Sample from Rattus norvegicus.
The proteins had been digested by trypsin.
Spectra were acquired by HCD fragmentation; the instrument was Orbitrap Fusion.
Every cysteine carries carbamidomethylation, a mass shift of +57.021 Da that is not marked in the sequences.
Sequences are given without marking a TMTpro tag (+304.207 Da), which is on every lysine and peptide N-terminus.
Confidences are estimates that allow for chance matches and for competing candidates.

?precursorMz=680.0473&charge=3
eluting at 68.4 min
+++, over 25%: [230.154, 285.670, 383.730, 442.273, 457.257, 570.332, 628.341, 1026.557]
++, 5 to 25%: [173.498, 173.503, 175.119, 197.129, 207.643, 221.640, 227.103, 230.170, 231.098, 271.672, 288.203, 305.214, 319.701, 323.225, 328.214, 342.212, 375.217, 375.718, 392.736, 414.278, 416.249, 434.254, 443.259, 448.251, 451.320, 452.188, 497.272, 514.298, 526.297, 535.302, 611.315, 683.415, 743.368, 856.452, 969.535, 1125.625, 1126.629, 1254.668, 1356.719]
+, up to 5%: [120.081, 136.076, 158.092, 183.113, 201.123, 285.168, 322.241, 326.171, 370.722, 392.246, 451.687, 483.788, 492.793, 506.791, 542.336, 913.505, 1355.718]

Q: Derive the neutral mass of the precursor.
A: It comes to 2037.120 Da, via (m/z − 1.00728) × 3.

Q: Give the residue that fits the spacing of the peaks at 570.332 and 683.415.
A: Measured gap 113.083 versus residue mass 113.084: a match to leucine or isoleucine (L/I).

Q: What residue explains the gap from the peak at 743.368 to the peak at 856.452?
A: The gap equals 113.084 and corresponds to leucine or isoleucine (L/I), which has a residue mass of 113.084.

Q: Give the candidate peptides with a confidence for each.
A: {"HQLTEVGLLDNPELR": "almost certain"}

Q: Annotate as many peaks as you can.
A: y1 175.119 | y2 288.203 | y4 514.298 | y5 628.341 | y6 743.368 | y7 856.452 | y8 969.535 | y9 1026.557 | y10 1125.625 | y11 1254.668 | y12 1355.718 | b1 442.273 | b1 2+ 221.640 | b2 570.332 | b2 2+ 285.670 | b3 683.415 | b3 2+ 342.212 | b4 2+ 392.736 | b5 913.505 | b5 2+ 457.257 | b6 2+ 506.791 | b7 2+ 535.302 | y1-NH3 158.092 | y4-NH3 497.272 | y5-NH3 611.315 | b4-H2O 2+ 383.730 | b5-H2O 2+ 448.251 | b7-H2O 2+ 526.297 | a1 414.278 | a2 542.336 | internal-PE 227.103 | internal-TE 231.098 | whole tag 305.214 | y10 13C 1126.629 | y12 13C 1356.719

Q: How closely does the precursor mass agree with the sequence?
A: Calculated m/z: 680.0466; error: +1.0 ppm.

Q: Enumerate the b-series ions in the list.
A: b1, b2, b3, b4, b5, b6 and b7.

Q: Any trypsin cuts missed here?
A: Missed sites: 0.

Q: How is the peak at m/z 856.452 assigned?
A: m/z 856.452 is labelled y7, which refers to the last 7 residues (LDNPELR), charge 1+.